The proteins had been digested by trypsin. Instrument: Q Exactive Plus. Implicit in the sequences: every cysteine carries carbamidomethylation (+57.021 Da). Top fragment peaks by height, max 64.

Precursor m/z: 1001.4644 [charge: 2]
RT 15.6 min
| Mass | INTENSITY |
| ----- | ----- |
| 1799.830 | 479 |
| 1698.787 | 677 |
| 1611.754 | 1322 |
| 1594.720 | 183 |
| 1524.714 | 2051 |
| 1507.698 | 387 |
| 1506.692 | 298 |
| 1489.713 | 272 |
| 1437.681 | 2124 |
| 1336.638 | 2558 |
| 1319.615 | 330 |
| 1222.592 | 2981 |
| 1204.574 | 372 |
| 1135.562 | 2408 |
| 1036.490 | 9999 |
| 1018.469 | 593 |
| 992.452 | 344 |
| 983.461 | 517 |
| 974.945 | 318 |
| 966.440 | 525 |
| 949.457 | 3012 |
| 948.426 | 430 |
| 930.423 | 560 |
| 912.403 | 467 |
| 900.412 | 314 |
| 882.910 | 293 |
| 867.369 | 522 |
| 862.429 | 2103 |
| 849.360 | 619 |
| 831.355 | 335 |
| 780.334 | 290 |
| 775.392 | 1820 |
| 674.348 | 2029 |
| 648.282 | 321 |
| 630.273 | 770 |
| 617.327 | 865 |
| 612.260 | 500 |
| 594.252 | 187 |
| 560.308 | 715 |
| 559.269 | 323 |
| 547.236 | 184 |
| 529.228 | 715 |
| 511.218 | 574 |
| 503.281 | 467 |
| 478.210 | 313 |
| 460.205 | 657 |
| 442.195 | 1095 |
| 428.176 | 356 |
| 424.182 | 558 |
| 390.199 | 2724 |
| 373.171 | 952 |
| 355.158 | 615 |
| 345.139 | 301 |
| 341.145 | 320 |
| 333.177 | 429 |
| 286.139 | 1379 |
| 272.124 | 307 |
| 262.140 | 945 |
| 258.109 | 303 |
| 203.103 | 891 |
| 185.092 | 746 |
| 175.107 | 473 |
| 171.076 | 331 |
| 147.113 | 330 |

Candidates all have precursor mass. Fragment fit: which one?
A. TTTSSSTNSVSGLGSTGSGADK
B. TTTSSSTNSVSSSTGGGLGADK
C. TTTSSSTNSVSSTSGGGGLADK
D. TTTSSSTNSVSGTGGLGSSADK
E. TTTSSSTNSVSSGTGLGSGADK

TTTSSSTNSVSSSTGGGLGADK, option B. Ion matches (b and y): 20 for A, 26 for B, 24 for C, 19 for D and 21 for E.

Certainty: 99%
Fragment annotation: y1 (147.113) | y2 (262.140) | y3 (333.177) | y4 (390.199) | y5 (503.281) | y6 (560.308) | y7 (617.327) | y8 (674.348) | y9 (775.392) | y10 (862.429) | y11 (949.457) | y12 (1036.490) | y13 (1135.562) | y14 (1222.592) | y15 (1336.638) | y16 (1437.681) | y17 (1524.714) | y18 (1611.754) | y19 (1698.787) | y20 (1799.830) | y20++ (900.412) | b2 (203.103) | b5 (478.210) | b8 (780.334) | b9 (867.369) | b10 (966.440) | y12-H2O (1018.469) | y14-H2O (1204.574) | y15-NH3 (1319.615) | y17-H2O (1506.692) | y17-NH3 (1507.698) | b2-H2O (185.092) | b3-H2O (286.139) | b4-H2O (373.171) | b5-H2O (460.205) | b6-H2O (547.236) | b7-H2O (648.282) | b9-H2O (849.360) | b10-H2O (948.426) | b18-H2O (1594.720) | a2 (175.107) | parent-H2O++ (992.452)